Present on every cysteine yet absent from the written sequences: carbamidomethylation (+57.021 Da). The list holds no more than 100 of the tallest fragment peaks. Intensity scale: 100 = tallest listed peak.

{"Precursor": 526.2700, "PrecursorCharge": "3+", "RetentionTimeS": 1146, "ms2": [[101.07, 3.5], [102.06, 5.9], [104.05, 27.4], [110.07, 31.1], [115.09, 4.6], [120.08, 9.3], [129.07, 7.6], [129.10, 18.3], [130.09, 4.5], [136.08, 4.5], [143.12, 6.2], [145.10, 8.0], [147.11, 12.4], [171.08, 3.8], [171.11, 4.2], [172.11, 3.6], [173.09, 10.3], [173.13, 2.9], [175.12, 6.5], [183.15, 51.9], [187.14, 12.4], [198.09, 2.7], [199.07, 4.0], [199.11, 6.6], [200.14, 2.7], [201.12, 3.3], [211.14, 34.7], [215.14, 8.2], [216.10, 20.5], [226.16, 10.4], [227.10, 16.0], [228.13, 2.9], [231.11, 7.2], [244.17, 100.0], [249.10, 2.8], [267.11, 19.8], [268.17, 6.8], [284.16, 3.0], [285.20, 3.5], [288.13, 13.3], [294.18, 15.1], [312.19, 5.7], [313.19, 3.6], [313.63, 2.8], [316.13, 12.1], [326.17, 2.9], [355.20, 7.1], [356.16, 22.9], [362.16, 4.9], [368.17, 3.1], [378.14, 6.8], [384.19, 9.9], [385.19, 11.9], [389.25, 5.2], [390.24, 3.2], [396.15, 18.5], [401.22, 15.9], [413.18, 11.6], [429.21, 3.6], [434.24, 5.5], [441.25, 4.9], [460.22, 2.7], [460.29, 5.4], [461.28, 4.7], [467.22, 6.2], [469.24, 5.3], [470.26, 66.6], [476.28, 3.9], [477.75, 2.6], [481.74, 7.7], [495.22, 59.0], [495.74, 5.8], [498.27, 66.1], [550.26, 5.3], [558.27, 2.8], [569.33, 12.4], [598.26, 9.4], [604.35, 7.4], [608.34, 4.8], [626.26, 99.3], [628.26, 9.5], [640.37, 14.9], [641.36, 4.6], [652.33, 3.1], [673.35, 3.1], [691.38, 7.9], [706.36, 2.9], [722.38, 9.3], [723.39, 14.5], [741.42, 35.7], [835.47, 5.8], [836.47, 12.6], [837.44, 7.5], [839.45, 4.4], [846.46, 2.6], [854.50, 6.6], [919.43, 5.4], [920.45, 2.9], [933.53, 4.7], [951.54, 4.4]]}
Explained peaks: 147.11 y1+ +K, 244.17 y2+ +P, 470.26 y4+ +PE, 569.33 y5+ +V, 640.37 y6+ +A, 741.42 y7+ +T, 854.50 y8+ +L, 951.54 y9+ +P, 476.28 y9++, 267.11 b2+ +HE, 396.15 b3+ +E, 495.22 b4+ +V, 626.26 b5+ +M, 313.63 b5++, 362.16 b6++ +P, 129.10 y1-H2O+, 130.09 y1-NH3+, 226.16 y2-H2O+, 355.20 y3-H2O+, 933.53 y9-H2O+, 249.10 b2-H2O+, 378.14 b3-H2O+, 919.43 b8-H2O+, 460.22 b8-H2O++, 495.74 b9-H2O++, 467.22 a4+, 143.12 internal AV-CO, 145.10 internal TA-CO, 171.11 internal AV, 173.09 internal TA, 183.15 internal PL-CO, 187.14 internal LT-CO, 199.11 internal PE-CO, 211.14 internal PL, 215.14 internal LT, 227.10 internal PE, 268.17 internal AVP, 294.18 internal PLT-H2O, 312.19 internal PLT, 441.25 internal VMPL, 102.06 immonium E, 104.05 immonium M, 110.07 immonium H
ID: HEEVMPLTAVPEPK
How sure: fairly confident
Other contenders: none
Theoretical neutral mass: 1575.7967 Da
Error: -5.4 ppm
Explained intensity: 65%
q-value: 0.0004
From protein: Ribosome biogenesis protein ERB1 (ERB1, Q04660)
Precursor neutral mass: 1575.788 Da
Order not fixed by the main ion series: H1-E2, P11-E12
Looks chimeric with: TNINFASGVK [z=2] - 216.10 b2+, 390.24 y4+, 608.34 y6+, 722.38 y7+, 835.47 y8+

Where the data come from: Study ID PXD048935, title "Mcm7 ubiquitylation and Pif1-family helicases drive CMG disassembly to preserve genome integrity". Sample from Saccharomyces cerevisiae. The study asks which proteins partner with the F-box protein Dia2 of the SCF-Dia2 ubiquitin ligase in budding yeast, and which partners depend on the Dia2 TPR domain. Protein A-tagged Dia2 or Dia2∆TPR was immunoprecipitated from S-phase cell extracts. Controls were TAP tag alone and TAP-tagged Sld5 of the CMG helicase. The sample: strain: W303 background; material: cell extract immunoprecipitate; time: mid S-phase; extract: IgG immunoprecipitation, gel lane cut into 40 slices. Digestion was done with trypsin. Acquisition instrument: Orbitrap Exploris 480.